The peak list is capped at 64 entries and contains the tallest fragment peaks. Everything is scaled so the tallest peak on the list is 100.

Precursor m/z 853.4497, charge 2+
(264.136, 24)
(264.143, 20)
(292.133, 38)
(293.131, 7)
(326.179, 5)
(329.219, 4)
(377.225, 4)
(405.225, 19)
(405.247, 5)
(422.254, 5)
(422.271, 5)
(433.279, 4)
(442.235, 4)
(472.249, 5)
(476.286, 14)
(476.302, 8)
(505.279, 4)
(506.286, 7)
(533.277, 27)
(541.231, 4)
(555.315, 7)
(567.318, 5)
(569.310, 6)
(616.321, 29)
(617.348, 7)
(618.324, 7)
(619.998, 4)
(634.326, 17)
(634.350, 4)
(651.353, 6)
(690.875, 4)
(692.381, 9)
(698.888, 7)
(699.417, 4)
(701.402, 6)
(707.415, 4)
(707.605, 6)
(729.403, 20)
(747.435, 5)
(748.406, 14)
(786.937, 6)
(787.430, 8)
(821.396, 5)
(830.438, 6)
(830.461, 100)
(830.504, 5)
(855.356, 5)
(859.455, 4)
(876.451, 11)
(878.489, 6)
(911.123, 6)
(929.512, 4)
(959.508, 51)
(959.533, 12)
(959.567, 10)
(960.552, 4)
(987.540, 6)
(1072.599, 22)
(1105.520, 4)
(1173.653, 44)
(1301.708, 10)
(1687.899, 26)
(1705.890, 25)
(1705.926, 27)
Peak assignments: 264.14 [a2], 292.13 [b2], 377.23 [a3], 405.23 [b3], 476.29 [y4], 505.28 [a4], 533.28 [b4], 616.32 [b5-H2O], 634.33 [b5], 651.35 [y11++], 698.89 [y12-H2O++], 729.40 [b6-H2O], 830.46 [y7], 876.45 [b7], 959.51 [y8], 1072.60 [y9], 1173.65 [y10], 1301.71 [y11]
First choice: [Carbamidomethyl]-YALQTLEPAWITSR, leaning, 70%
Observed mass: 1704.885 Da

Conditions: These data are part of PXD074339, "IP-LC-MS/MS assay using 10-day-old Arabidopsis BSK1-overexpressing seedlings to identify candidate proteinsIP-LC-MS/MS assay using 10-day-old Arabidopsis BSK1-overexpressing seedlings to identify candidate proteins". Sample species: Arabidopsis thaliana. Recorded for this sample: material: seedlings; time: 10 days; extract: anti-GFP immunoprecipitation. The protease here was trypsin. Tandem mass spectra were obtained on timsTOF Pro by means of CID fragmentation.